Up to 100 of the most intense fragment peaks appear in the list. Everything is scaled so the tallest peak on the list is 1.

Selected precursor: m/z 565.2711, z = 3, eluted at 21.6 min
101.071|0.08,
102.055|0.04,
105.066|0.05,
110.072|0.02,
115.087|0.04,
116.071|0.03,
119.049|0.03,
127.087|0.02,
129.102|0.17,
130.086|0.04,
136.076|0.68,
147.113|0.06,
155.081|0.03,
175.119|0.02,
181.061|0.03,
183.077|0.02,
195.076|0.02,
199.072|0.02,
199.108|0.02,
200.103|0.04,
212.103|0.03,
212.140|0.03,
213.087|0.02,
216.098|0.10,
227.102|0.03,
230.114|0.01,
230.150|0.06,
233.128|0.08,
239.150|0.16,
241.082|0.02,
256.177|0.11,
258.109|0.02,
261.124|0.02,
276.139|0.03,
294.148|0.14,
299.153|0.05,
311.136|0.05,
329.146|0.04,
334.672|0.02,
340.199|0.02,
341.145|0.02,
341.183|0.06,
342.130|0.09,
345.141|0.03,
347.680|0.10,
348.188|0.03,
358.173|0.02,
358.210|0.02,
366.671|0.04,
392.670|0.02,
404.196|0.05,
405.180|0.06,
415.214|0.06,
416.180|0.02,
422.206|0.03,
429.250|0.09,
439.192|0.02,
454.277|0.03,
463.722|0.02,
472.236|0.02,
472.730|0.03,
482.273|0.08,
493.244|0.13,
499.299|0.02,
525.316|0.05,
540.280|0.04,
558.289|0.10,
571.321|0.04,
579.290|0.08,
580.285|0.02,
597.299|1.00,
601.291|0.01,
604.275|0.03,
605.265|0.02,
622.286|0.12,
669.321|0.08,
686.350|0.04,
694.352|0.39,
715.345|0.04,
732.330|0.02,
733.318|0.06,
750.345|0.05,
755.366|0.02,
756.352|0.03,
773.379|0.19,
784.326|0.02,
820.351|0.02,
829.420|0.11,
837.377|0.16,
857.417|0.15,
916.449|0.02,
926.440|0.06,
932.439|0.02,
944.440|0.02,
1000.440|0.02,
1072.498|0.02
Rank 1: VRPEDPYSQEAQM(+15.99)K
Est. probability: 99%
Modified residues: oxidation on M13
Precursor mass error: +8.1 ppm
Bond coverage: 11 of 13
Precursor neutral mass: 1692.791 Da
Marked peaks:
- y1, 147.113
- y2, 294.148
- y3, 422.206
- y4, 493.244
- y5, 622.286
- y6, 750.345
- y7, 837.377
- y8, 1000.440
- b2, 256.177
- b4, 482.273
- b5, 597.299
- b5^2, 299.153
- b6, 694.352
- b6^2, 347.680
- b7, 857.417
- b8, 944.440
- b8^2, 472.730
- b9, 1072.498
- y1-18, 129.102
- y1-17, 130.086
- y2-64, 230.150
- y2-18, 276.139
- y3-64, 358.210
- y3-18, 404.196
- y3-17, 405.180
- y5-64, 558.289
- y5-18, 604.275
- y5-17, 605.265
- y6-64, 686.350
- y6-18, 732.330
- y6-17, 733.318
- y6-18^2, 366.671
- y7-64, 773.379
- y7-17, 820.351
- b2-17, 239.150
- b4-17^2, 233.128
- b5-18, 579.290
- b8-18, 926.440
- b8-18^2, 463.722
- a4, 454.277
- a7, 829.420
- a8, 916.449
- PE-28 internal, 199.108
- AQ internal, 200.103
- DP internal, 213.087
- SQ internal, 216.098
- PE internal, 227.102
- QE-28 internal, 230.114
- QE internal, 258.109
- PY internal, 261.124
- QEA-18 internal, 311.136
- QEA internal, 329.146
- PED internal, 342.130
- SQE internal, 345.141
- SQEA internal, 416.180
- imm(Q), 101.071
- imm(E), 102.055
- imm(Y), 136.076

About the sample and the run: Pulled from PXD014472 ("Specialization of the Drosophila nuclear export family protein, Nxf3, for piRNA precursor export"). The specimen is from Drosophila melanogaster. Sample details: strain: w1118; material: ovary; genotype: wild type (control); time: 3-5 days old; treatment: Nxf3 immunoprecipitation; extract: anti-Nxf3 immunoprecipitate, on-bead trypsin digest. Peptides were generated by digestion with trypsin. The fragmentation method was HCD, and the measurements were made on Q Exactive HF.